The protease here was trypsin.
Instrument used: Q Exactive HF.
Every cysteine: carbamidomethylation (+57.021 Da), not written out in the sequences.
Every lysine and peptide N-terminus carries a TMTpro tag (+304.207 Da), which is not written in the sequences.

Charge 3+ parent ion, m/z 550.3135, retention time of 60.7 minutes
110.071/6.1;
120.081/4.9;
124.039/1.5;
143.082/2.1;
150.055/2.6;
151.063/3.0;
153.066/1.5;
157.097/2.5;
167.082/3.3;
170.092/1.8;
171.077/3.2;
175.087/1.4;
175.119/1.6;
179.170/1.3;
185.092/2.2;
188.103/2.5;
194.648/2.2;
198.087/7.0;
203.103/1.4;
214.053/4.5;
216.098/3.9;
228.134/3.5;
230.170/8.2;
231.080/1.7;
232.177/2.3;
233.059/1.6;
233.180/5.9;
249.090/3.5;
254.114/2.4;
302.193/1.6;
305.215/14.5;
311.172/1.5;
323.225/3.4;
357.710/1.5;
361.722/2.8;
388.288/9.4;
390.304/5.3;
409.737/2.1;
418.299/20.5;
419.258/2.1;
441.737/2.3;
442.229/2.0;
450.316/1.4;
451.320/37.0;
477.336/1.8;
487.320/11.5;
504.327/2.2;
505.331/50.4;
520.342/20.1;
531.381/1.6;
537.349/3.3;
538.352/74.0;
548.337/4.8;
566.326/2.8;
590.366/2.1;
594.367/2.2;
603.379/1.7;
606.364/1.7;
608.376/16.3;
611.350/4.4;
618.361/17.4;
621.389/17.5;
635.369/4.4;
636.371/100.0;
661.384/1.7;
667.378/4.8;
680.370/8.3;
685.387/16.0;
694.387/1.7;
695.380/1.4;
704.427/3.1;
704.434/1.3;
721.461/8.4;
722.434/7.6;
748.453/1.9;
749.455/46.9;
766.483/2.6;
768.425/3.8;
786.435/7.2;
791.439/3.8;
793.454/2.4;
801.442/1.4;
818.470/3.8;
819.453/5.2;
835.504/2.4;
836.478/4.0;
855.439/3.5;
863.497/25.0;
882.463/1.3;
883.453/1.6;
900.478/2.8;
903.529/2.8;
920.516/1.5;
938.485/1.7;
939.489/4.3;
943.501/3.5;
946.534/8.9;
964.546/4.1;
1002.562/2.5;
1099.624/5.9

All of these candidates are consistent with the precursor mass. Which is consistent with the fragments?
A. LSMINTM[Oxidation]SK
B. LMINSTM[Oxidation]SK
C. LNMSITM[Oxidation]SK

(A)
Looking at matched b and y ions, we get 11 for A, 7 for B and 7 for C.

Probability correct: 99%
Peak identities: 636.371 -> b3+; 538.352 -> y2+; 505.331 -> b2+; 749.455 -> b4+; 451.320 -> y1+; 863.497 -> b5+; 418.299 -> b1+; 520.342 -> y2-H2O+; 621.389 -> y3-CH4SO+; 618.361 -> b3-H2O+; 608.376 -> a3+; 685.387 -> y3+; 305.215 -> cleaved tag; 487.320 -> b2-H2O+; 946.534 -> b6-H2O+; 721.461 -> a4+; 722.434 -> y4-CH4SO+; 786.435 -> y4+; 198.087 -> int. NT-H2O; 390.304 -> a1+; 667.378 -> y3-H2O+; 964.546 -> b6+; 836.478 -> y5-CH4SO+; 216.098 -> int. NT; 768.425 -> y4-H2O+; 228.134 -> int. IN; 249.090 -> int. TM[Oxidation]; 900.478 -> y5+; 188.103 -> int. NT-CO; 835.504 -> a5+; 441.737 -> y5-H2O++; 442.229 -> y5-NH3++; 477.336 -> a2+; 231.080 -> int. TM[Oxidation]-H2O; 883.453 -> y5-NH3+; 882.463 -> y5-H2O+